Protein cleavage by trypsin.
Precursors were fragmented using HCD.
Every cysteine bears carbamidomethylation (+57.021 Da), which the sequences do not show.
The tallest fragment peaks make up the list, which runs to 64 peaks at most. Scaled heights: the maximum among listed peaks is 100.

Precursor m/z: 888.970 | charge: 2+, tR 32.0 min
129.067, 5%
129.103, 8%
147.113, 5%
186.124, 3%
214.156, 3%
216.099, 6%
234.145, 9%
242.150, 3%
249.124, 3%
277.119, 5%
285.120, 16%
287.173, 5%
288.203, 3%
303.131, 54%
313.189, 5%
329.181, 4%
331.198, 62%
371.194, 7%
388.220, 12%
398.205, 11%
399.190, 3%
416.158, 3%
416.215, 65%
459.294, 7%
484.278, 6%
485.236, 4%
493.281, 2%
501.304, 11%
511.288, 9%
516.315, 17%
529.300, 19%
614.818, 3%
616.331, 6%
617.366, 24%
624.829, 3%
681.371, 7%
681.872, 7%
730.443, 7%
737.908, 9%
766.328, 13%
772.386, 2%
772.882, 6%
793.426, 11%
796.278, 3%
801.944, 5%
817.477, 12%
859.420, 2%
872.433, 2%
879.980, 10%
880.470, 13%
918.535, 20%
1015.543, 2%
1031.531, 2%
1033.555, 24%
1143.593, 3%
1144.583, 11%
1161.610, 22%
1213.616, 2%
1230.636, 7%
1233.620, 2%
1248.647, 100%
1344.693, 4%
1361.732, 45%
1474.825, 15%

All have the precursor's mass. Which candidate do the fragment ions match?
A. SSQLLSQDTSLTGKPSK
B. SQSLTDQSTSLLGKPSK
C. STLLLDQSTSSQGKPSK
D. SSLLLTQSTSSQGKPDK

A = SSQLLSQDTSLTGKPSK. Matching b and y ions: 23 for A, 12 for B, 5 for C and 3 for D.

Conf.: 0.99
Annotated peaks: {"y(1)-H2O": 129.103, "y(1)": 147.113, "int. GK": 186.124, "int. QL-CO": 214.156, "int. SQ": 216.099, "y(2)": 234.145, "int. QL": 242.150, "b(3)-H2O": 285.120, "int. TGK": 287.173, "b(3)": 303.131, "y(3)-H2O": 313.189, "int. SQL": 329.181, "y(3)": 331.198, "a(4)": 388.220, "b(4)-H2O": 398.205, "b(4)-NH3": 399.190, "b(4)": 416.215, "y(4)": 459.294, "a(5)": 501.304, "b(5)-H2O": 511.288, "y(5)": 516.315, "b(5)": 529.300, "b(6)": 616.331, "y(6)": 617.366, "y(12)(2+)": 624.829, "y(13)(2+)": 681.371, "y(13)(2+) M+1": 681.872, "y(7)": 730.443, "y(14)(2+)": 737.908, "y(15)-NH3(2+)": 793.426, "y(15)(2+)": 801.944, "y(8)": 817.477, "b(8)": 859.420, "y(9)": 918.535, "y(10)-H2O": 1015.543, "y(10)": 1033.555, "y(11)-H2O": 1143.593, "y(11)-NH3": 1144.583, "y(11)": 1161.610, "y(12)-H2O": 1230.636, "y(12)": 1248.647, "y(13)-NH3": 1344.693, "y(13)": 1361.732, "y(14)": 1474.825}